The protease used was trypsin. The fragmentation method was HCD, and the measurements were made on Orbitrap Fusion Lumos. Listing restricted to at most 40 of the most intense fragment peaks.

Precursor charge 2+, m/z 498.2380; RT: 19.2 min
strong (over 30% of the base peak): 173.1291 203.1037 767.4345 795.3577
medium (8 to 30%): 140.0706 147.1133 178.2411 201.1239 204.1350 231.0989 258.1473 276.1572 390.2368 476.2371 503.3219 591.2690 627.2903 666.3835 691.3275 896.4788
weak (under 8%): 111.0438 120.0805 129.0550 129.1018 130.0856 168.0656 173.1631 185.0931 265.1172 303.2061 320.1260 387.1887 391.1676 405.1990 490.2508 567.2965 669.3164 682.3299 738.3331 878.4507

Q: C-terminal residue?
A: Lysine, symbol K.

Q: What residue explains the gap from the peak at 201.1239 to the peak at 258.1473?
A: Difference 57.0234, in line with glycine (G) (residue mass 57.0215).

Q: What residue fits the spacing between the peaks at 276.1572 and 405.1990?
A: The match is glutamate (E): gap 129.0418, residue mass 129.0426.

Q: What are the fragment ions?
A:
147.1133  y1 +K
276.1572  y2 +E
405.1990  y3 +E
476.2371  y4 +A
738.3331  y6 +FD
795.3577  y7 +G
201.1239  b2 +SI
258.1473  b3 +G
129.1018  y1-H2O
130.0856  y1-NH3
387.1887  y3-H2O
173.1291  a2
320.1260  int GFD
120.0805  F immonium

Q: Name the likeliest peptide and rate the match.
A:
  SIGFDAEEK	secure

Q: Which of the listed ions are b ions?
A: b2 and b3.

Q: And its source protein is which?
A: Uncharacterized protein (I4F81_006331, A0ACC3C0V2, Pyropia yezoensis), residues 81 to 89 (not unique: other genes encoding it, 1).